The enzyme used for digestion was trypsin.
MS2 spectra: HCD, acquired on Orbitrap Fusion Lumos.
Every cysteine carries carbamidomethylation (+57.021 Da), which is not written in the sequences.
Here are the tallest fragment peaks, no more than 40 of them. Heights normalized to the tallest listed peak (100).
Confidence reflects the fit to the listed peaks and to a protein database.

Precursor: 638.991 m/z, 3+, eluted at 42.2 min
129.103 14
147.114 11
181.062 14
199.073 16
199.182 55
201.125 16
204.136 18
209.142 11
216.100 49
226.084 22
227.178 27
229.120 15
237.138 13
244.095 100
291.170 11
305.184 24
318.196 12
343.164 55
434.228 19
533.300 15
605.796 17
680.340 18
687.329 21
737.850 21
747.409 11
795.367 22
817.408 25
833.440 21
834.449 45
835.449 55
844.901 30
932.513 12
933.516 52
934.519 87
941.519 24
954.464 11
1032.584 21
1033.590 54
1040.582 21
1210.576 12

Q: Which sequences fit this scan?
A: IIVDTYGGAAHHGGGAFSGK
Certainty: high

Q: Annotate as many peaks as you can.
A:
ion	m/z
y1-H2O	129.10
y1	147.11
a2	199.18
y2	204.14
b2	227.18
y3	291.17
y14^2+	605.80
y8	680.34
y15^2+	687.33
y16^2+	737.85
y17^2+	795.37
y9	817.41
y18^2+	844.90
y10	954.46
y14	1210.58

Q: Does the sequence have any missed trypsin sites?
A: No missed cleavages.

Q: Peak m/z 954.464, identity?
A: Identity of m/z 954.464: y10 - the last 10 residues (HHGGGAFSGK), charge 1+.

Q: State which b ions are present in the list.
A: b2.